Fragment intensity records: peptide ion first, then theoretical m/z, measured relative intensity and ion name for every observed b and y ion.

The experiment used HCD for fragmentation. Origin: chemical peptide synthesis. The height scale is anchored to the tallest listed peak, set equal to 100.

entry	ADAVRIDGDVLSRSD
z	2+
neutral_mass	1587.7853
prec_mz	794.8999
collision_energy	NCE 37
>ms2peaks
134.045[3](y1)  187.071[18](b2)
221.077[11](y2)  258.108[37](b3)
357.177[7](b4)  464.210[9](y4)
513.278[11](b5)  577.294[9](y5)
676.362[47](y6)  684.865[19](b13^2)
701.868[100](y13^2)  728.381[9](b14^2)
741.389[31](b7)  848.411[43](y8)
913.437[65](b9)  963.438[27](y9)
1012.506[22](b10)  1076.522[23](y10)
1125.590[9](b11)

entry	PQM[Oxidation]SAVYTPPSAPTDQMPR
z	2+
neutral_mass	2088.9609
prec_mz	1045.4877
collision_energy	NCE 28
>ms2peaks
226.119[12](b2)  373.154[16](b3)
460.186[6](b4)  531.223[15](b5)
630.292[22](b6)  793.355[11](b7)
844.398[12](y7)  894.403[21](b8)
1099.520[9](y10)  1196.573[100](y11)
1297.620[28](y12)  1460.684[26](y13)
1559.752[14](y14)

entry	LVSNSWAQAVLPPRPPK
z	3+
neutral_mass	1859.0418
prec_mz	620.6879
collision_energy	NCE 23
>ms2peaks
147.113[1](y1)  213.160[20](b2)
300.192[2](b3)  341.218[1](y3)
346.216[6](y6^2)  402.758[2](y7^2)
414.235[1](b4)  487.811[1](y9^2)
501.267[1](b5)  551.840[1](y10^2)
587.359[4](y11^2)  594.372[2](y5)
680.398[5](y12^2)  687.346[1](b6)
691.425[27](y6)  723.914[6](y13^2)
780.936[6](y14^2)  804.509[6](y7)
824.452[100](y15^2)  873.986[7](y16^2)
886.442[1](b8)  903.577[1](y8)
957.479[6](b9)  974.615[1](y9)
1056.547[3](b10)  1169.631[1](b11)
1173.710[1](y11)

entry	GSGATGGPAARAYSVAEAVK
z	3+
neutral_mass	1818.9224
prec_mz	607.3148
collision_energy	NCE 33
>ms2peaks
145.061[16](b2)  147.113[41](y1)
159.113[2](y3^2)  202.082[9](b3)
246.181[18](y2)  273.119[12](b4)
317.218[14](y3)  374.167[6](b5)
446.261[10](y4)  517.298[7](y5)
547.304[3](y10^2)  582.822[3](y11^2)
666.867[33](y13^2)  695.378[33](y14^2)
703.398[4](y7)  723.889[100](y15^2)
774.412[85](y16^2)  809.931[6](y17^2)
838.442[18](y18^2)  1303.639[4](b15)

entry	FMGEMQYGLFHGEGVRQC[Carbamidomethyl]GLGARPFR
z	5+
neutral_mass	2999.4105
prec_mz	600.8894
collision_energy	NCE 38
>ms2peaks
175.119[41](y1)  279.116[22](b2)
323.693[3](y5^2)  336.138[15](b3)
419.240[19](y3)  437.256[4](y8^2)
491.933[14](y13^3)  517.272[4](y9^2)
534.948[5](y14^3)  553.955[62](y15^3)
581.301[8](y10^2)  599.641[94](y16^3)
648.664[90](y17^3)  659.352[9](y11^2)
686.359[35](y18^3)  703.400[4](y6)
705.366[100](y19^3)  737.396[12](y13^2)
759.720[69](y20^3)  801.918[8](y14^2)
802.406[11](y21^3)  830.428[33](y15^2)
846.086[4](y22^3)  898.958[19](y16^2)
972.492[8](y17^2)  1057.545[6](y19^2)

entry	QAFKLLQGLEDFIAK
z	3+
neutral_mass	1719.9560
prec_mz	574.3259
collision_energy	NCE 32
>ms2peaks
147.113[36](y1)  200.103[8](b2)
218.150[57](y2)  331.234[15](y3)
478.302[24](y4)  593.329[35](y5)
687.903[11](y12^2)  701.434[9](b6)
722.372[100](y6)  761.437[13](y13^2)
835.456[14](y7)  892.477[93](y8)
1020.536[15](y9)  1246.704[8](y11)

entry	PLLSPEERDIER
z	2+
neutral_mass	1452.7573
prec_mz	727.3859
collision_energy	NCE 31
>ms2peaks
175.119[96](y1)  211.144[76](b2)
324.228[23](b3)  417.246[100](y3)
522.259[16](y8^2)  622.318[16](y10^2)
1037.526[71](b9)  1043.512[21](y8)
1279.653[69](b11)

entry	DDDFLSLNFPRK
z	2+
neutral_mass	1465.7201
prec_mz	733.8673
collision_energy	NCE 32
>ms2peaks
147.113[1](y1)  231.061[20](b2)
303.214[3](y2)  346.088[100](b3)
387.735[1](y6^2)  400.267[23](y3)
431.251[5](y7^2)  487.793[8](y8^2)
493.157[26](b4)  547.335[16](y4)
561.327[8](y9^2)  606.241[7](b5)
618.840[6](y10^2)  661.378[31](y5)
693.273[4](b6)  774.462[26](y6)
806.357[1](b7)  861.494[96](y7)
920.400[1](b8)  974.578[37](y8)
1067.468[1](b9)  1121.647[6](y9)
1236.674[2](y10)  1320.622[1](b11)

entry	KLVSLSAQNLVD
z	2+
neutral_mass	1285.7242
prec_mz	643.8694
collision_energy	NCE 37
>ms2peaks
134.045[4](y1)  233.113[48](y2)
242.186[9](b2)  314.705[3](b6^2)
341.255[32](b3)  346.197[1](y3)
350.224[5](b7^2)  414.253[5](b8^2)
428.287[12](b4)  471.274[20](b9^2)
527.816[12](b10^2)  541.371[39](b5)
628.403[27](b6)  699.440[32](b7)
827.499[60](b8)  941.541[100](b9)
1054.625[25](b10)